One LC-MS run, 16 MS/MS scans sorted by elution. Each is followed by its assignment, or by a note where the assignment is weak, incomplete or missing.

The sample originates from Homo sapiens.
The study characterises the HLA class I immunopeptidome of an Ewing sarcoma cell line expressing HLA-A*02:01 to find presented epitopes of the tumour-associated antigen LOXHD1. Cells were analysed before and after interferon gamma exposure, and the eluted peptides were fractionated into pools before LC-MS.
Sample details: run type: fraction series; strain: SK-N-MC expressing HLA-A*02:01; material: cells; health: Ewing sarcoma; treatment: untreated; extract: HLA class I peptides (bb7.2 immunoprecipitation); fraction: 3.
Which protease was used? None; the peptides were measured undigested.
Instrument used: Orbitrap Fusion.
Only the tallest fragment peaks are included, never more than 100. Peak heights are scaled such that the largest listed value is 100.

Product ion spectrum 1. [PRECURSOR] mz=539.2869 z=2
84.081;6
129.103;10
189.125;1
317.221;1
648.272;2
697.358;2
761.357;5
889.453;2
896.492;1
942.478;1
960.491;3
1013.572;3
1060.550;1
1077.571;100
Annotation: 189.125 y2 +AV, 317.221 y3 +K, 648.272 b5, 761.357 b6 +I, 889.453 b7 +K, 960.491 b8 +A, 697.358 b6-CH4SO, 896.492 b8-CH4SO, 942.478 b8-H2O, 1077.571 precursor, 84.081 K-NH3 immonium
Top candidate: KM[+15.9949]NEEIKAV, 0.90

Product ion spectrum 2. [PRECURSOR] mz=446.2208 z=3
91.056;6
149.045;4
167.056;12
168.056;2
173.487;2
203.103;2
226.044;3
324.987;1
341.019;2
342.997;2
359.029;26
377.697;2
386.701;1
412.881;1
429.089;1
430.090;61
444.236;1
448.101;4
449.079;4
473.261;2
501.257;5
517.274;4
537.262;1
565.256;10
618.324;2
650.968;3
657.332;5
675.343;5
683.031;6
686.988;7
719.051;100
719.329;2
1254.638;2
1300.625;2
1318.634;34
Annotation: 203.103 y2 +PS, 517.274 y5 +ASR, 618.324 y6 +T, 675.343 y7 +G, 386.701 y8^2 +P, 565.256 b5, 719.329 b7 +PG, 657.332 y7-H2O, 377.697 y8-H2O^2, 444.236 b4-CH4SO, 501.257 b5-CH4SO, 537.262 a5
Top candidate: RM[+15.9949]FGGPGTASRPS, 0.90

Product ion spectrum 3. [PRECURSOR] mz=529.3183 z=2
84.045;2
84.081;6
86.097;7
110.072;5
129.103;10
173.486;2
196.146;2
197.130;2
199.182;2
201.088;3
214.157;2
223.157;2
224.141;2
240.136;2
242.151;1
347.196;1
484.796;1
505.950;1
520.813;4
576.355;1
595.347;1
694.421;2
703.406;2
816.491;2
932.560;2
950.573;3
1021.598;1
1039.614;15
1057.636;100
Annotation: 347.196 y3 +KEA, 703.406 y6 +KEV, 816.491 y7 +I, 242.151 b2 +QL, 484.796 b8^2, 201.088 y2-H2O, 224.141 b2-H2O, 595.347 b5-NH3, 694.421 b6-NH3, 950.573 b8-H2O, 214.157 a2, 520.813 precursor-NH3^2, 1057.636 precursor, 84.045 E-H2O immonium, 84.081 K-NH3 immonium, 86.097 L/I immonium
Top candidate: QLIKEVKEA, 0.99

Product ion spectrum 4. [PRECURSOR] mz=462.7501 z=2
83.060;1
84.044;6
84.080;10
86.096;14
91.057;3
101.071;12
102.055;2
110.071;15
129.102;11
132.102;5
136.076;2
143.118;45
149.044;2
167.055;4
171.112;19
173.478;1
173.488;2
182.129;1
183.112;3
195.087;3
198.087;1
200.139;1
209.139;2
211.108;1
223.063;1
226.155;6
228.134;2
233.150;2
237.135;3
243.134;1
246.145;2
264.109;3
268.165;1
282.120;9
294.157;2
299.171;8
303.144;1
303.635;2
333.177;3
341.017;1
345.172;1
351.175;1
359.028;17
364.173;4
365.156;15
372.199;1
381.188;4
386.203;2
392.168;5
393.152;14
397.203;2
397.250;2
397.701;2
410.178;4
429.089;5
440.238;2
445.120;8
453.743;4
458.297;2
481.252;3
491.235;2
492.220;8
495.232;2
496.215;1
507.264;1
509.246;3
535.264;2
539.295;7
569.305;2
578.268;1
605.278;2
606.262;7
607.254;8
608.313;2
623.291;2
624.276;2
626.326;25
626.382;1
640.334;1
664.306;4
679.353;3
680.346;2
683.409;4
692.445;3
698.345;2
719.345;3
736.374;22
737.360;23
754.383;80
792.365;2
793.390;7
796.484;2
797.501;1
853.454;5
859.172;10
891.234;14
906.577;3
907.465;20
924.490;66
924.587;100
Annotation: 132.102 y1 +L, 246.145 y2 +N, 539.295 y5 +GHV, 626.326 y6 +S, 754.383 y7 +Q, 853.454 y8 +V, 171.112 b2 +AV, 299.171 b3 +Q, 386.203 b4 +S, 679.353 b7 +GHV, 793.390 b8 +N, 397.203 b8^2, 228.134 y2-H2O, 608.313 y6-H2O, 736.374 y7-H2O, 737.360 y7-NH3, 143.118 a2, 453.743 precursor-H2O^2, 924.490 precursor, 264.109 int(SGH-H2O), 282.120 int(SGH), 294.157 int(GHV), 351.175 int(HVN), 381.188 int(SGHV), 410.178 int(QSGH), 84.044 Q-NH3 immonium, 86.096 L/I immonium, 101.071 Q immonium, 110.071 H immonium
Top candidate: AVQSGHVNL, 0.99

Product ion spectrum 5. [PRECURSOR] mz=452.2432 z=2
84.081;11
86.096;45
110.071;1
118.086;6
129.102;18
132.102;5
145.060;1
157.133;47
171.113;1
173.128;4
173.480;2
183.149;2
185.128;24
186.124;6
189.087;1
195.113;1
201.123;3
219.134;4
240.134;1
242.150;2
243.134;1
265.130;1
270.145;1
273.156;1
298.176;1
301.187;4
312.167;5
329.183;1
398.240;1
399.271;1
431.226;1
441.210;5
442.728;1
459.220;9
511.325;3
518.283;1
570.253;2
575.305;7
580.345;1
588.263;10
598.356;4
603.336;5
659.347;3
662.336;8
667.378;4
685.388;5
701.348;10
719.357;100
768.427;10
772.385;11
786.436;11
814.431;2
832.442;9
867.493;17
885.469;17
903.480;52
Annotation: 132.102 y1 +L, 518.283 y4 +KEE, 575.305 y5 +G, 662.336 y6 +S, 719.357 y7 +G, 832.442 y8 +L, 185.128 b2 +AL, 242.150 b3 +G, 329.183 b4 +S, 772.385 b8, 243.134 y2-H2O, 701.348 y7-H2O, 814.431 y8-H2O, 157.133 a2, 903.480 precursor, 145.060 int(GS), 171.113 int(LG), 186.124 int(GK), 273.156 int(SGK), 84.081 K-NH3 immonium, 86.096 L/I immonium
Top candidate: ALGSGKEEL, 0.99
Likely also present: KATPLSSTV/2 at m/z 452.26, with 118.086 y1, 219.134 y2, 301.187 b3, 398.240 b4, 511.325 b5, 598.356 b6, 603.336 y6, 685.388 b7, 786.436 b8

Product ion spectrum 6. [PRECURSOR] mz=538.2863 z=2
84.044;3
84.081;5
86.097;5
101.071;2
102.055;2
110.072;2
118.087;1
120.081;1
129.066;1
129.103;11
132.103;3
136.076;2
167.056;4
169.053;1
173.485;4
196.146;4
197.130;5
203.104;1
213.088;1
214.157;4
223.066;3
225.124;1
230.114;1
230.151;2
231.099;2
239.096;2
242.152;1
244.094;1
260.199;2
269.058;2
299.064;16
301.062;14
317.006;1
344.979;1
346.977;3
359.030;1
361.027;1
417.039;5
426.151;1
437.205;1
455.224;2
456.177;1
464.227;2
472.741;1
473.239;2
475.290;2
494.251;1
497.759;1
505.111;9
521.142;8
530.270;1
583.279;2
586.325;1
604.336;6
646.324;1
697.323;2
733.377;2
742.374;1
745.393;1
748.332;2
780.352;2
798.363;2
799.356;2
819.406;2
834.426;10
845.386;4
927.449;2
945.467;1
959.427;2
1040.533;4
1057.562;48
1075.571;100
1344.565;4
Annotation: 132.103 y1 +L, 260.199 y2 +K, 475.290 y4 +NT, 604.336 y5 +E, 733.377 y6 +E, 834.426 y7 +T, 242.152 b2 +QL, 472.741 b8^2, 586.325 y5-H2O, 225.124 b2-NH3, 583.279 b5-H2O, 697.323 b6-H2O, 798.363 b7-H2O, 799.356 b7-NH3, 927.449 b8-NH3, 464.227 b8-NH3^2, 101.071 a1, 214.157 a2, 1075.571 precursor, 84.044 E-H2O immonium, 84.081 K-NH3 immonium, 86.097 L/I immonium, 102.055 E immonium
Top candidate: QLTEENTKL, 0.90

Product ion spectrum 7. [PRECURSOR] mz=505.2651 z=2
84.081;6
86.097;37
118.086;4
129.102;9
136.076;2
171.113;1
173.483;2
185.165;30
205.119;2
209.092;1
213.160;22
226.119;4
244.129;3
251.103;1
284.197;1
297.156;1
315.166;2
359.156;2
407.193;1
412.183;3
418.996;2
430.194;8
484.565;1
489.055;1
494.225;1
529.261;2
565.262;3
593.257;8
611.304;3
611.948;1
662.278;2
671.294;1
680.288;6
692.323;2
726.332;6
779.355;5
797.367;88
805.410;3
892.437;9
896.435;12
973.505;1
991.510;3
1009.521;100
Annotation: 118.086 y1 +V, 205.119 y2 +S, 611.304 y5 +KDY, 726.332 y6 +D, 797.367 y7 +A, 896.435 y8 +V, 213.160 b2 +IV, 284.197 b3 +A, 805.410 b7, 892.437 b8 +S, 779.355 y7-H2O, 185.165 a2, 1009.521 precursor, 171.113 int(VA), 244.129 int(DK), 251.103 int(YS), 315.166 int(ADK), 359.156 int(DKD), 407.193 int(KDY), 430.194 int(ADKD), 494.225 int(KDYS), 84.081 K-NH3 immonium, 86.097 L/I immonium, 136.076 Y immonium
Top candidate: IVADKDYSV, 0.99

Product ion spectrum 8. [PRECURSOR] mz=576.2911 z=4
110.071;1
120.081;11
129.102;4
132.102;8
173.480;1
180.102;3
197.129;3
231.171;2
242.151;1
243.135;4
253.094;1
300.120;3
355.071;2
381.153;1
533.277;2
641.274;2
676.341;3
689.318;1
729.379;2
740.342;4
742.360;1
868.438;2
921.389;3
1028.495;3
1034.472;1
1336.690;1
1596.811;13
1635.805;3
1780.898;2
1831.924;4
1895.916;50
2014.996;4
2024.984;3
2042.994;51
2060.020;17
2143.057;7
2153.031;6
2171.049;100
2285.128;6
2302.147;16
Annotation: 132.102 y1 +L, 641.274 b5, 740.342 b6 +V, 868.438 b7 +K, 742.360 b13^2, 1596.811 b14 +L, 1780.898 b16 +PS, 1895.916 b17 +D, 2042.994 b18 +F, 2171.049 b19 +Q, 242.151 y2-H2O, 243.135 y2-NH3, 689.318 y6-NH3, 197.129 b2-CH4SO, 676.341 b6-CH4SO, 1831.924 b17-CH4SO, 2024.984 b18-H2O, 2153.031 b19-H2O, 2014.996 a18, 2143.057 a19, 2302.147 precursor, 253.094 int(HD), 300.120 int(PSD), 381.153 int(HDQ), 110.071 H immonium, 120.081 F immonium
Top candidate: LM[+15.9949]HDQVKPSSSKELPSDFQL, 0.90

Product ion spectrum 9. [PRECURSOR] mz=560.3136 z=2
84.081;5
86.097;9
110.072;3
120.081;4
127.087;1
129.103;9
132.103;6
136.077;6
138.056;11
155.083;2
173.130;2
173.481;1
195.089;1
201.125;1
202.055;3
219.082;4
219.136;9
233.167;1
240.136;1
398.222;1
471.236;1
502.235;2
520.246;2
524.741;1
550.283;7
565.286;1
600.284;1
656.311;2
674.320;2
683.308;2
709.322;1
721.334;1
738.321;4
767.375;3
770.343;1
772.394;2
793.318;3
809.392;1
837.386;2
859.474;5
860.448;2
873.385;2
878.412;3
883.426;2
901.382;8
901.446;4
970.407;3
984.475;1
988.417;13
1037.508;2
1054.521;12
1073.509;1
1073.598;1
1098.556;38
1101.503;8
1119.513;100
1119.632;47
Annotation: 132.103 y1 +L, 859.474 y7, 398.222 b3 +FIH, 600.284 b5-H2O, 233.167 a2, 84.081 K-NH3 immonium, 86.097 L/I immonium, 110.072 H immonium, 120.081 F immonium, 136.077 Y immonium
Top candidate: FIHGYIEKL, 0.75

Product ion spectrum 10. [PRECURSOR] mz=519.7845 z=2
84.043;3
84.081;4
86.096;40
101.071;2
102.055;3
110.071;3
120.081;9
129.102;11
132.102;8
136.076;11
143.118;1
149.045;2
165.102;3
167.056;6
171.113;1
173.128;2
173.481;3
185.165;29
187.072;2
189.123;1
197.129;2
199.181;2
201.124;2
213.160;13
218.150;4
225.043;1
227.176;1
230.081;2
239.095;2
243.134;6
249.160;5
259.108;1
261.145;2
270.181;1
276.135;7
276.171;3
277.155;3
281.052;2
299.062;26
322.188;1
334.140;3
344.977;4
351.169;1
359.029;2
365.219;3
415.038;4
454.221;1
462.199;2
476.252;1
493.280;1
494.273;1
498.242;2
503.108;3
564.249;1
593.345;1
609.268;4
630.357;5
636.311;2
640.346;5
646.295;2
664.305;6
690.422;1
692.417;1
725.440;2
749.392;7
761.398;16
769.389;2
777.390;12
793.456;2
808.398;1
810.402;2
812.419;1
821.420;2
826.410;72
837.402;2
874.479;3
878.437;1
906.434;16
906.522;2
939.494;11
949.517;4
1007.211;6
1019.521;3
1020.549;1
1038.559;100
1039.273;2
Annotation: 218.150 y2 +KA, 365.219 y3 +F, 493.280 y4 +Q, 640.346 y5 +F, 769.389 y6 +E, 826.410 y7 +G, 939.494 y8 +I, 213.160 b2 +VI, 270.181 b3 +G, 821.420 b7, 949.517 b8 +K, 201.124 y2-NH3, 476.252 y4-NH3, 808.398 y7-H2O, 185.165 a2, 1038.559 precursor, 334.140 int(GEF), 462.199 int(GEFQ), 84.043 E-H2O immonium, 84.081 K-NH3 immonium, 86.096 L/I immonium, 101.071 Q immonium, 102.055 E immonium, 120.081 F immonium
Top candidate: VIGEFQFKA, 0.99

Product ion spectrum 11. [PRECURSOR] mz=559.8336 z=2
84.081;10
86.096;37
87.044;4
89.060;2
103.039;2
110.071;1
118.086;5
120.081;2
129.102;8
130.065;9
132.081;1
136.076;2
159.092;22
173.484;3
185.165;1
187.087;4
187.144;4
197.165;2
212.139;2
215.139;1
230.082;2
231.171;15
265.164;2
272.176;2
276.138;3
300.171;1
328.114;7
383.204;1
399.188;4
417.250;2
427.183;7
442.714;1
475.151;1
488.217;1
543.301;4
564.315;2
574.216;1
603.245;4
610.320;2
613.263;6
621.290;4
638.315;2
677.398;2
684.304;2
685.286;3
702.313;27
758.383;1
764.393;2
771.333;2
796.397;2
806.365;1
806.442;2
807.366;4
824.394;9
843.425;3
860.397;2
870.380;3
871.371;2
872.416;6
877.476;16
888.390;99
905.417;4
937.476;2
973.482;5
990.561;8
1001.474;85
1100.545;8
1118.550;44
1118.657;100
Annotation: 417.250 y3 +ERL, 564.315 y4 +F, 677.398 y5 +L, 806.442 y6 +E, 877.476 y7 +A, 990.561 y8 +L, 1118.657 precursor, 84.081 K-NH3 immonium, 86.096 L/I immonium, 120.081 F immonium
Top candidate: KLAELFERL, 0.90

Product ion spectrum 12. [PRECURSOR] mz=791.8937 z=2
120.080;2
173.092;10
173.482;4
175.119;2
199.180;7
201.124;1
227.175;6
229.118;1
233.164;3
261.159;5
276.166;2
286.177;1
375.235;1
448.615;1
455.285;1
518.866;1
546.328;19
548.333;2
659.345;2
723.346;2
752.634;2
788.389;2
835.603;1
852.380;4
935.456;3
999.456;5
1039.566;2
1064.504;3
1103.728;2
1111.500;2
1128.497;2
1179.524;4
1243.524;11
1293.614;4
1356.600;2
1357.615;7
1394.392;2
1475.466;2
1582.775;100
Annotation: 175.119 y1 +R, 276.166 y2 +T, 375.235 y3 +V, 723.346 y6 +NM[+15.9949]S, 852.380 y7 +E, 999.456 y8 +F, 1128.497 y9 +E, 1243.524 y10 +D, 1356.600 y11 +L, 227.175 b2 +LL, 455.285 b4 +LD, 659.345 y6-CH4SO, 788.389 y7-CH4SO, 935.456 y8-CH4SO, 1064.504 y9-CH4SO, 1179.524 y10-CH4SO, 199.180 a2, 1582.775 precursor, 120.080 F immonium
Top candidate: LLLDEFENM[+15.9949]SVTR, 0.99

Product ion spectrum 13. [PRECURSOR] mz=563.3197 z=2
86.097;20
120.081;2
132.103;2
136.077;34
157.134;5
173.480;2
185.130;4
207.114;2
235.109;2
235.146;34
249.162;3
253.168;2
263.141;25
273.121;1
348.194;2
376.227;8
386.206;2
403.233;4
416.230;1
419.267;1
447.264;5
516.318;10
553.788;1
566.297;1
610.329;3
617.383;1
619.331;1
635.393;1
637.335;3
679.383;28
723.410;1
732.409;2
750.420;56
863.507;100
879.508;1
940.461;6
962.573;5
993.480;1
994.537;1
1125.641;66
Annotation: 132.103 y1 +L, 403.233 y3 +RD, 516.318 y4 +I, 679.383 y5 +Y, 750.420 y6 +A, 863.507 y7 +I, 962.573 y8 +V, 263.141 b2 +YV, 376.227 b3 +I, 447.264 b4 +A, 610.329 b5 +Y, 723.410 b6 +I, 879.508 b7 +R, 994.537 b8 +D, 386.206 y3-NH3, 732.409 y6-H2O, 235.146 a2, 419.267 a4, 1125.641 precursor, 157.134 int(IA-CO), 185.130 int(IA), 207.114 int(AY-CO), 235.109 int(AY), 348.194 int(IAY), 86.097 L/I immonium, 136.077 Y immonium
Top candidate: YVIAYIRDL, 0.99

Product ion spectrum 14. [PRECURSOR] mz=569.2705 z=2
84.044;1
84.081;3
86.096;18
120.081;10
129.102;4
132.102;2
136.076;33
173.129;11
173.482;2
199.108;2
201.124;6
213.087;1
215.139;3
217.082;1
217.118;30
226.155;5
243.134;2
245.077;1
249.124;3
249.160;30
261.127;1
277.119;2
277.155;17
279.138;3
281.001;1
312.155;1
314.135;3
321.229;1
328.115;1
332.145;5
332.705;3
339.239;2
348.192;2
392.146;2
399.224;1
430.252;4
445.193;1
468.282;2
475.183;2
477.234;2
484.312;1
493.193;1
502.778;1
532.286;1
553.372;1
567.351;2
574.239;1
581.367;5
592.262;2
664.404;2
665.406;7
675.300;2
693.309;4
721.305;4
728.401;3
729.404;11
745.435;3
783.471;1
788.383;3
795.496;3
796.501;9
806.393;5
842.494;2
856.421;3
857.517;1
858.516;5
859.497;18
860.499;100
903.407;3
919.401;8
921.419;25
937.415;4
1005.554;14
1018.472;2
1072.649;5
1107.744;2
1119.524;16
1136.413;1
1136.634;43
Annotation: 217.118 y2 +PT, 332.145 y3 +D, 937.415 y8, 201.124 b2 +SL, 348.192 b3 +F, 477.234 b4 +E, 592.262 b5 +D, 693.309 b6 +T, 806.393 b7 +L, 921.419 b8 +D, 1018.472 b9 +P, 199.108 y2-H2O, 314.135 y3-H2O, 919.401 y8-H2O, 675.300 b6-H2O, 788.383 b7-H2O, 903.407 b8-H2O, 173.129 a2, 392.146 int(FED), 445.193 int(DTLD), 493.193 int(FEDT), 84.044 E-H2O immonium, 86.096 L/I immonium, 120.081 F immonium
Top candidate: SLFEDTLDPT, 0.99

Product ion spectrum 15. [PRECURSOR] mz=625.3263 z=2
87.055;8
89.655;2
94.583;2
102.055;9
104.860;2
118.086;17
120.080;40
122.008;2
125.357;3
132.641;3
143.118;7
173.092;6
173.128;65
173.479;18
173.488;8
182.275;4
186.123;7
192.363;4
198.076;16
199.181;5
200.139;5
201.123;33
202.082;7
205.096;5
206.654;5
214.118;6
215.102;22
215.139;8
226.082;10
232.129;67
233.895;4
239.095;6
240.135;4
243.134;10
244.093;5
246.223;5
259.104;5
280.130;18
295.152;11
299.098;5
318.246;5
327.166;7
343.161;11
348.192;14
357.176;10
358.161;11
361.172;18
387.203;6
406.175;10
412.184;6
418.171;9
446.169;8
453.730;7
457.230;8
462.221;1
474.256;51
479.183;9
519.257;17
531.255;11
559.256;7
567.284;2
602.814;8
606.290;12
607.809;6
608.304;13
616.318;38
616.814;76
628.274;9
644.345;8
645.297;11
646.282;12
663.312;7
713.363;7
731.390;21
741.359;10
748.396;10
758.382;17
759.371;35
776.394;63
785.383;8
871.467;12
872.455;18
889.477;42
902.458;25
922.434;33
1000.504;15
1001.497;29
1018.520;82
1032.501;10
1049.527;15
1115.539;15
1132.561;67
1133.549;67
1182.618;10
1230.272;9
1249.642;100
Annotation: 118.086 y1 +V, 232.129 y2 +N, 361.172 y3 +E, 474.256 y4 +L, 731.390 y7 +SGI, 902.458 y9 +GN, 1049.527 y10 +F, 201.123 b2 +SL, 348.192 b3 +F, 519.257 b5 +GN, 606.290 b6 +S, 663.312 b7 +G, 776.394 b8 +I, 889.477 b9 +L, 1018.520 b10 +E, 1132.561 b11 +N, 214.118 y2-H2O, 215.102 y2-NH3, 343.161 y3-H2O, 457.230 y4-NH3, 1032.501 y10-NH3, 387.203 b4-H2O, 645.297 b7-H2O, 646.282 b7-NH3, 758.382 b8-H2O, 759.371 b8-NH3, 871.467 b9-H2O, 872.455 b9-NH3, 1000.504 b10-H2O, 1001.497 b10-NH3, 1115.539 b11-NH3, 173.128 a2, 748.396 a8, 616.318 precursor-H2O^2, 616.814 precursor-NH3^2, 1249.642 precursor, 202.082 int(NS), 205.096 int(FG), 215.139 int(LE-CO), 226.082 int(EN-H2O), 243.134 int(LE), 244.093 int(EN), 259.104 int(GNS), 357.176 int(LEN), 406.175 int(FGNS), 87.055 N immonium, 102.055 E immonium, 120.080 F immonium
Top candidate: SLFGNSGILENV, 0.99

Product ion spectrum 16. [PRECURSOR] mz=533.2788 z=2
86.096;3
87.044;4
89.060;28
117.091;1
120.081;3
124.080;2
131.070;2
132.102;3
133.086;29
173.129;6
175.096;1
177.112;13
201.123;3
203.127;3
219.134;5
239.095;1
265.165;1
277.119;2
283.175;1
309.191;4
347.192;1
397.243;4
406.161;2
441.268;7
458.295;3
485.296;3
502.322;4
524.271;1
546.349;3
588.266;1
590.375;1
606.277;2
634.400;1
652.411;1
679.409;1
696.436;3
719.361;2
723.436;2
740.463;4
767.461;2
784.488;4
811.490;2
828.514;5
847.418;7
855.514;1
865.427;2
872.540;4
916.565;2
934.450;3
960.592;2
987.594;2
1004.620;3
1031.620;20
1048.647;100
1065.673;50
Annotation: 132.102 y1 +L, 219.134 y2 +S, 347.192 y3 +Q, 865.427 y7, 201.123 b2 +SL, 606.277 b5 +FEE, 719.361 b6 +L, 847.418 b7 +Q, 934.450 b8 +S, 588.266 b5-H2O, 173.129 a2, 524.271 precursor-H2O^2, 86.096 L/I immonium, 120.081 F immonium
Top candidate: SLFEELQSL, 0.85